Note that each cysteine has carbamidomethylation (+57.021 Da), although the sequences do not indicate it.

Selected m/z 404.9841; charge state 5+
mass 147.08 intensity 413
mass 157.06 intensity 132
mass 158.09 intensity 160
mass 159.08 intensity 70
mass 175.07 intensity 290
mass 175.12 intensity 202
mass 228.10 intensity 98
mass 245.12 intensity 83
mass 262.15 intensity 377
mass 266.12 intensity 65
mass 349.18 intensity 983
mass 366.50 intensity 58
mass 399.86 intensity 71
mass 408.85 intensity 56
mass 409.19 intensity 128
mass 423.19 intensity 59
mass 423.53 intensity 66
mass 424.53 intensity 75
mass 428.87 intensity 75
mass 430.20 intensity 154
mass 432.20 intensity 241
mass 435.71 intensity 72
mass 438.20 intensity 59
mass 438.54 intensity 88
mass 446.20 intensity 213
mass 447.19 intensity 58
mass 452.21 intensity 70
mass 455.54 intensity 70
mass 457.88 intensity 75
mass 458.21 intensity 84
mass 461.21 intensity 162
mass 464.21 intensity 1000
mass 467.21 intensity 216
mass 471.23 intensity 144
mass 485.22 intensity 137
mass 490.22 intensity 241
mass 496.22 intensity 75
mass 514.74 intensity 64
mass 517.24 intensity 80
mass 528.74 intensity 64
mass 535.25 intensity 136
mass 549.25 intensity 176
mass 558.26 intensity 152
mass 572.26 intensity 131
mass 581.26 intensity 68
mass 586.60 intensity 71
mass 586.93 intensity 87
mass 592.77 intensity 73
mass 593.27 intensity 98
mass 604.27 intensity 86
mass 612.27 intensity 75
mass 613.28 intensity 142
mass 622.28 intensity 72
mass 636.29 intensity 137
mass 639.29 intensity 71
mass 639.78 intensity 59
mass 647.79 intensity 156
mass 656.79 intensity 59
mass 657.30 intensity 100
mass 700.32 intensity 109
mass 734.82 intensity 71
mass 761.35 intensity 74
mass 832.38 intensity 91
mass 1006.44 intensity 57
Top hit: SSAGERHGSHHQQSADSSR (99%)
Mods: none
Molecular formula: C77H121N33O32
Monoisotopic mass: 2019.8855 Da
Error: -0.7 ppm
Organism: Homo sapiens
Measured neutral mass: 2019.884 Da
Order not shown by the fragments: A3-H10
Peaks accounted for:
mass 147.08 intensity 413 ion a(2)
mass 157.06 intensity 132 ion b(2)-18
mass 158.09 intensity 160 ion y(1)-17
mass 159.08 intensity 70 ion int(SA)
mass 175.07 intensity 290 ion b(2)
mass 175.12 intensity 202 ion y(1)
mass 228.10 intensity 98 ion b(3)-18
mass 245.12 intensity 83 ion y(2)-17
mass 262.15 intensity 377 ion y(2)
mass 266.12 intensity 65 ion int(HQ)
mass 349.18 intensity 983 ion y(3)
mass 366.50 intensity 58 ion n/a
mass 399.86 intensity 71 ion n/a
mass 408.85 intensity 56 ion n/a
mass 409.19 intensity 128 ion n/a
mass 423.19 intensity 59 ion n/a
mass 423.53 intensity 66 ion n/a
mass 424.53 intensity 75 ion b(12)^3
mass 428.87 intensity 75 ion n/a
mass 430.20 intensity 154 ion n/a
mass 432.20 intensity 241 ion n/a
mass 435.71 intensity 72 ion n/a
mass 438.20 intensity 59 ion n/a
mass 438.54 intensity 88 ion n/a
mass 446.20 intensity 213 ion y(4)-18
mass 447.19 intensity 58 ion y(4)-17
mass 452.21 intensity 70 ion n/a
mass 455.54 intensity 70 ion n/a
mass 457.88 intensity 75 ion n/a
mass 458.21 intensity 84 ion n/a
mass 461.21 intensity 162 ion n/a
mass 464.21 intensity 1000 ion y(4)
mass 467.21 intensity 216 ion b(13)^3
mass 471.23 intensity 144 ion n/a
mass 485.22 intensity 137 ion n/a
mass 490.22 intensity 241 ion int(SHHQ)
mass 496.22 intensity 75 ion b(14)^3
mass 514.74 intensity 64 ion n/a
mass 517.24 intensity 80 ion y(5)-18
mass 528.74 intensity 64 ion n/a
mass 535.25 intensity 136 ion y(5)
mass 549.25 intensity 176 ion n/a
mass 558.26 intensity 152 ion n/a
mass 572.26 intensity 131 ion b(11)^2
mass 581.26 intensity 68 ion n/a
mass 586.60 intensity 71 ion n/a
mass 586.93 intensity 87 ion n/a
mass 592.77 intensity 73 ion n/a
mass 593.27 intensity 98 ion n/a
mass 604.27 intensity 86 ion y(6)-18
mass 612.27 intensity 75 ion n/a
mass 613.28 intensity 142 ion n/a
mass 622.28 intensity 72 ion y(6)
mass 636.29 intensity 137 ion b(12)^2
mass 639.29 intensity 71 ion n/a
mass 639.78 intensity 59 ion y(12)-18^2
mass 647.79 intensity 156 ion n/a
mass 656.79 intensity 59 ion n/a
mass 657.30 intensity 100 ion n/a
mass 700.32 intensity 109 ion b(13)^2
mass 734.82 intensity 71 ion b(14)-18^2
mass 761.35 intensity 74 ion n/a
mass 832.38 intensity 91 ion n/a
mass 1006.44 intensity 57 ion b(10)

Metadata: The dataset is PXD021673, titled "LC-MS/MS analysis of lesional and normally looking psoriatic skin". Sampled organism(s): Homo sapiens. Experimental condition: material: healthy skin; clinical group: healthy volunteer. The peptides come from proteins digested with trypsin. Instrument used: Q Exactive. Fragmentation used: HCD.